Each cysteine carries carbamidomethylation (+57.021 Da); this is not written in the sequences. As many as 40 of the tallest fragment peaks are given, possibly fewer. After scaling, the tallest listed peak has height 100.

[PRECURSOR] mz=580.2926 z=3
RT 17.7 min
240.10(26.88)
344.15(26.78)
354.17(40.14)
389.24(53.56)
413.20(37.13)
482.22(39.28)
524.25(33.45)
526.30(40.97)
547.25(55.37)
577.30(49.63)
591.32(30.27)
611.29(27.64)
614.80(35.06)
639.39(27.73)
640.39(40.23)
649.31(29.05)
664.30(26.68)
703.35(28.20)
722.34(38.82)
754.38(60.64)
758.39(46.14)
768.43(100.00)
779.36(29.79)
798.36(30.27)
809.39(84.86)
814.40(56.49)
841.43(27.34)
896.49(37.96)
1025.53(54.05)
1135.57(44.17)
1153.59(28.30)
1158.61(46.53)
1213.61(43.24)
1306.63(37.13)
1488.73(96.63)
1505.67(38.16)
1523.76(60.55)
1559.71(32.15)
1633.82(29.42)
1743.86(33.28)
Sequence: SQQELQEQELHLEK (confidence 99%)
Modifications: none; Bonds covered: 9 of 13; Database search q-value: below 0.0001
Fragment matches:
240.10(26.88) (unassigned)
344.15(26.78) (b3)
354.17(40.14) (unassigned)
389.24(53.56) (y3)
413.20(37.13) (unassigned)
482.22(39.28) (unassigned)
524.25(33.45) (unassigned)
526.30(40.97) (y4)
547.25(55.37) (unassigned)
577.30(49.63) (y9²⁺)
591.32(30.27) (unassigned)
611.29(27.64) (unassigned)
614.80(35.06) (unassigned)
639.39(27.73) (y5)
640.39(40.23) (unassigned)
649.31(29.05) (unassigned)
664.30(26.68) (unassigned)
703.35(28.20) (unassigned)
722.34(38.82) (unassigned)
754.38(60.64) (unassigned)
758.39(46.14) (unassigned)
768.43(100.00) (y6)
779.36(29.79) (unassigned)
798.36(30.27) (unassigned)
809.39(84.86) (unassigned)
814.40(56.49) (unassigned)
841.43(27.34) (unassigned)
896.49(37.96) (y7)
1025.53(54.05) (y8)
1135.57(44.17) (y9-H2O)
1153.59(28.30) (y9)
1158.61(46.53) (unassigned)
1213.61(43.24) (unassigned)
1306.63(37.13) (unassigned)
1488.73(96.63) (unassigned)
1505.67(38.16) (unassigned)
1523.76(60.55) (y12)
1559.71(32.15) (unassigned)
1633.82(29.42) (y13-H2O)
1743.86(33.28) (unassigned)

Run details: In terms of species, the sample is from Mus musculus. Recorded for this sample: material: bone marrow myeloma cells; treatment: immunoprecipitation with anti-YBX1 antibody; extract: YBX1 immunoprecipitate, in-gel trypsin digest. Protein digestion was performed with trypsin. Which instrument and fragmentation? Q Exactive HF and CID.